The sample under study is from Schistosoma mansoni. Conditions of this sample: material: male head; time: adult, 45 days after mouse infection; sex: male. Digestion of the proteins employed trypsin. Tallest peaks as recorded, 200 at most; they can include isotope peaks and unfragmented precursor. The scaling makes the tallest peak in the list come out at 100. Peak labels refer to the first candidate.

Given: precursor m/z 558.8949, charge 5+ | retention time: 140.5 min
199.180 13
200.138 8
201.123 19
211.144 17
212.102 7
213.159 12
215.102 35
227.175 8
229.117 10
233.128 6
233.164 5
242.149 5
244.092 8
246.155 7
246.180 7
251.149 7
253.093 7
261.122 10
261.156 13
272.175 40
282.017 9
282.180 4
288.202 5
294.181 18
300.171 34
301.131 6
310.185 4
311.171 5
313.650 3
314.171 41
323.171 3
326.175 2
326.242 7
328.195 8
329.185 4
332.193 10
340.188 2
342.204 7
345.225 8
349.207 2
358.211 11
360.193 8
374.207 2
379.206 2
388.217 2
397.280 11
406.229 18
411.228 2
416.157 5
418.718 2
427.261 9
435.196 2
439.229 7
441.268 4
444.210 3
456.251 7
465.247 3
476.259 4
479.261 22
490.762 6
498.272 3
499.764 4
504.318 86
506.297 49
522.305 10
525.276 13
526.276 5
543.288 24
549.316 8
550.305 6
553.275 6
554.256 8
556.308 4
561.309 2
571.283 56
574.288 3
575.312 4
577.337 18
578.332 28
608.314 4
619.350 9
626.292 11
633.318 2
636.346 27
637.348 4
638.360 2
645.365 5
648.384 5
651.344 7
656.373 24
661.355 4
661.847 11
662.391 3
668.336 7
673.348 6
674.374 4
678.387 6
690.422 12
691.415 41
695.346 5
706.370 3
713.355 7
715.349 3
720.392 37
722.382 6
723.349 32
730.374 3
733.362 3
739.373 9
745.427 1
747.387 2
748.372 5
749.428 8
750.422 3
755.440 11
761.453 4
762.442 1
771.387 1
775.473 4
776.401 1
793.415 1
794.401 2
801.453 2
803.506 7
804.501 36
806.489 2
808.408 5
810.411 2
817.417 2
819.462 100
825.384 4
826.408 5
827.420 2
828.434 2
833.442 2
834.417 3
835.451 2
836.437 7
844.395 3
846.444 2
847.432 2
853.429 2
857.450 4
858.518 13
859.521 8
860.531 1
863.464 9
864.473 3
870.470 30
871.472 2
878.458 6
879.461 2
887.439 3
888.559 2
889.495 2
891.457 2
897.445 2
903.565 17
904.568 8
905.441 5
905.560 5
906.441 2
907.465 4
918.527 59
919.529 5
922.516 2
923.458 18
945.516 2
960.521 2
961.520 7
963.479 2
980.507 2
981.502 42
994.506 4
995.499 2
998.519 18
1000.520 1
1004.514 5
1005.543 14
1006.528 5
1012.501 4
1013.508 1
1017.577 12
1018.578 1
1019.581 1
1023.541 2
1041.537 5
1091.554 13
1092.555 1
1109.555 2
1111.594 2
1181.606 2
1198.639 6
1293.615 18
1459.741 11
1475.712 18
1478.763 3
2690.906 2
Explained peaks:
  200.138 b2
  310.185 b3-H2O
  311.171 b3-NH3
  328.195 b3
  349.207 y3
  374.207 int PIY
  388.217 y4-H2O
  406.229 y4
  416.157 int YHD
  439.229 b4-NH3
  444.210 int SLQD
  456.251 b4
  465.247 int DVLH
  490.762 y9-H2O 2+
  499.764 y9 2+
  525.276 y5-H2O
  526.276 y5-H2O M+1
  543.288 y5
  553.275 b5-H2O
  554.256 b5-NH3
  556.308 y10 2+
  571.283 b5
  608.314 int PPIYH
  626.292 int PIYHD
  638.360 y6-H2O
  656.373 y6
  668.336 b6
  695.346 b12-NH3 2+
  723.349 int PPIYHD
  739.373 int PIYHDL
  747.387 b7-H2O
  748.372 b7-NH3
  749.428 y14 2+
  755.440 y7
  853.429 y8-NH3
  870.470 y8
  871.472 y8 M+1
  878.458 b8
  879.461 b8 M+1
  980.507 y9-H2O
  981.502 y9-NH3
  998.519 y9
  1004.514 y18-H2O 2+
  1041.537 b9
  1111.594 y10
  1181.606 y11-NH3
  1198.639 y11
  1293.615 b11
  1475.712 b13-H2O
ID: KAQQDPPIYHDLSVSLQDVLHGTTK
Assignment confidence: 99%
Theoretical neutral mass: 2789.4348 Da | Precursor error: +1.2 ppm | Intensity explained: 26% | Measured neutral mass: 2789.438 Da